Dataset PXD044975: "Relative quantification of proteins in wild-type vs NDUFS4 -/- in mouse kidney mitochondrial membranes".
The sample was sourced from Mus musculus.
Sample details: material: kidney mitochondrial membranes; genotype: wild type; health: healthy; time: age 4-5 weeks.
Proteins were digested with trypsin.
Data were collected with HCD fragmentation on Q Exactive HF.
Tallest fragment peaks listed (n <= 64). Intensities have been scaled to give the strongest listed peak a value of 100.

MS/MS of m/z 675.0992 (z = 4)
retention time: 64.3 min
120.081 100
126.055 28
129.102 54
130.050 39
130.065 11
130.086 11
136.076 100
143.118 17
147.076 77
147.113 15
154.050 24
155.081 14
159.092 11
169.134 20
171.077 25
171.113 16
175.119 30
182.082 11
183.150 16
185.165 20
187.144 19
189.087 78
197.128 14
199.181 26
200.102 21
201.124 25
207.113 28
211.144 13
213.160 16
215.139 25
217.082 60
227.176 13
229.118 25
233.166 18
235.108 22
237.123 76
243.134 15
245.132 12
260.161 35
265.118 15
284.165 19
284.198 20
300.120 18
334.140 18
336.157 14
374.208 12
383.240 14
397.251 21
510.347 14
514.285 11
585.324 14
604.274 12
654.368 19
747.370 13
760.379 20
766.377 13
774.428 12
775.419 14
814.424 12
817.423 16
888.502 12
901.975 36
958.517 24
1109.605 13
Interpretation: SETYSTLIGLLLSKDDFTQAMHVK (high, 90%)
Elemental formula: C120H193N29O39S
Calculated monoisotopic mass: 2696.3731 Da
Intensity explained: 37%
Cleavages seen: 9 of 23
Protein match: Leucine-rich PPR motif-containing protein, mitochondrial (Lrpprc, Q6PB66)
Position in protein: 1066-1089
Neutral mass: 2696.368 Da
Termini: one end was not made by the enzyme
Annotation: 120.081 (imm(F)); 129.102 (y1-H2O); 130.086 (y1-NH3); 136.076 (imm(Y)); 147.113 (y1); 189.087 (a2); 217.082 (b2); 284.198 (internal LIG); 300.120 (b3-H2O); 383.240 (y3); 514.285 (y4); 585.324 (y5); 760.379 (y13²⁺); 814.424 (y7); 901.975 (y16²⁺); 958.517 (y17²⁺)